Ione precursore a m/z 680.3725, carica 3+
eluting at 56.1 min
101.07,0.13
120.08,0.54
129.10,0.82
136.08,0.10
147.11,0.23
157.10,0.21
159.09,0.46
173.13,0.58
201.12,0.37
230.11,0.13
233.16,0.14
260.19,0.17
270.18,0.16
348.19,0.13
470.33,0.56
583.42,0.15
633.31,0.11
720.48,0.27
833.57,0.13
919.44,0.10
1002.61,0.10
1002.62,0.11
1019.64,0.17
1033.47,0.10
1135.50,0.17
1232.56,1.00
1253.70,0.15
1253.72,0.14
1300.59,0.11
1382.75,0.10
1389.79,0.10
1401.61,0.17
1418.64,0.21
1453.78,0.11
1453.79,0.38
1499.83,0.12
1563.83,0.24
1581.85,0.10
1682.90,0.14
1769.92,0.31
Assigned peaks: [(101.07, "immonium Q"), (129.10, "a2+"), (147.11, "y1+"), (157.10, "b2+"), (159.09, "immonium W"), (230.11, "internal TQ"), (260.19, "y2+"), (470.33, "y4+"), (583.42, "y5+"), (720.48, "y6+"), (833.57, "y7+"), (1002.62, "y8-NH3+"), (1019.64, "y8+"), (1253.70, "y10+"), (1382.75, "y11+"), (1389.79, "y12-CH4SO+"), (1453.79, "y12+"), (1563.83, "y13-H2O+"), (1581.85, "y13+"), (1682.90, "y14+"), (1769.92, "y15+")]
Ranked matches: {"GVISTQAESM[+15.9949]WIHLPIIK": "99%"}
Molecular formula: C93H151N23O26S; Calculated mass: 2038.0921 Da; Mass error: +1.7 ppm; Bonds covered: 14 of 17; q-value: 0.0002; Residues whose order the peaks leave open: G1-V2, S9-M10, P15-I16

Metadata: The sample was digested using trypsin.